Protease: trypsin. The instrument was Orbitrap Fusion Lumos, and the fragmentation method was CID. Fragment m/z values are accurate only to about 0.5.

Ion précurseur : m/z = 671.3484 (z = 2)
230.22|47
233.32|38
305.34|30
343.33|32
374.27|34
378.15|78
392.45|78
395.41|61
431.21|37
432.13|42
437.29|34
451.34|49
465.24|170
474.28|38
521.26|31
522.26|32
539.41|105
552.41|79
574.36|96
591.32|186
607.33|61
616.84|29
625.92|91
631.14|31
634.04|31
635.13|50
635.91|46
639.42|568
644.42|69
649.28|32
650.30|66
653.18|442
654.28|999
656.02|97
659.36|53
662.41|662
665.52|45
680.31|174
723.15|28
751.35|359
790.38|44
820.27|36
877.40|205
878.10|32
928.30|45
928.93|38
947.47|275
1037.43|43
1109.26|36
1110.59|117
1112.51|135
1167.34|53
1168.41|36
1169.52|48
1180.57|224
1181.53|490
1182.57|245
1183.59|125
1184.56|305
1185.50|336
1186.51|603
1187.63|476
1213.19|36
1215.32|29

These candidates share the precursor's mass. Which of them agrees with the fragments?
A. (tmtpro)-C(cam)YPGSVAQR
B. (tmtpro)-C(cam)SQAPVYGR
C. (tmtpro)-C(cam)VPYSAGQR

Option: B; peptide: (tmtpro)-C(cam)SQAPVYGR. Looking at matched b and y ions, we get 4 for A, 12 for B and 4 for C.

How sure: 0.99
Explained peaks: 751.35 is b4, 947.47 is b6, 877.40 is y8, 591.32 is y5, 680.31 is b3, 465.24 is b1, 1110.59 is b7, 574.36 is y5-NH3, 552.41 is b2, 378.15 is y3-NH3, 790.38 is y7, 437.29 is a1